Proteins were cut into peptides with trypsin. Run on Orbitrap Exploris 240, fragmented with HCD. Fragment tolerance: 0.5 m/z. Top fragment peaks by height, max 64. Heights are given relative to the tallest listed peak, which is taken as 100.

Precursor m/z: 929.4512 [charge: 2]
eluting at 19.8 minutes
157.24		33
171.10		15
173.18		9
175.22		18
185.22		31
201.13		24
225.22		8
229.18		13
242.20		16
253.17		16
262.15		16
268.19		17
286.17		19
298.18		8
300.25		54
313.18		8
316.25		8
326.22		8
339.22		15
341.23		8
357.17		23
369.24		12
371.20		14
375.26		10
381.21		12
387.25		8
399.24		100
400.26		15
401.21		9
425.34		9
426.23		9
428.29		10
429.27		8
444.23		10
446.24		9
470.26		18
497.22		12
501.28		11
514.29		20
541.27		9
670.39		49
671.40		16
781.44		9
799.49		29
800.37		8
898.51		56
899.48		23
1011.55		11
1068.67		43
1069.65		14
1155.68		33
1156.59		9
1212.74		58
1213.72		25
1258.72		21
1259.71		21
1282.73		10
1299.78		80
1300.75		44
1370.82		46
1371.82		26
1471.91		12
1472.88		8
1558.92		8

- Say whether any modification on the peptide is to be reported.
  No reportable modification.

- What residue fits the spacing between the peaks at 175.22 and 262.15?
  It works out to 86.93, which fits serine (S) (residue mass 87.03).

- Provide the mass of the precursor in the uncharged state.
  From (m/z − 1.00728) × 2 we get 1856.888 Da.

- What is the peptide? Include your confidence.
  1. ALDSTASGSGIVEGVDHSR | 99%

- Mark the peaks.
  a2	157.24
y1	175.22
b2	185.22
y2	262.15
b3	300.25
b4-H2O	369.24
y3-H2O	381.21
b4	387.25
y3	399.24
y3 13C	400.26
b5-H2O	470.26
y4-NH3 or y9-H2O++	497.22
y4	514.29
b6-H2O	541.27
y6	670.39
y6 13C	671.40
y7-H2O	781.44
y7	799.49
y7 13C	800.37
y8	898.51
y8 13C	899.48
y9	1011.55
y10	1068.67
y10 13C	1069.65
y11	1155.68
y11 13C	1156.59
y12	1212.74
y12 13C	1213.72
y13-NH3	1282.73
y13	1299.78
y13 13C	1300.75
y14	1370.82
y14 13C	1371.82
y15	1471.91
y15 13C	1472.88
y16	1558.92

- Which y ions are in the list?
  y1, y2, y3, y4, y6, y7, y8, y9, y10, y11, y12, y13, y14, y15 and y16.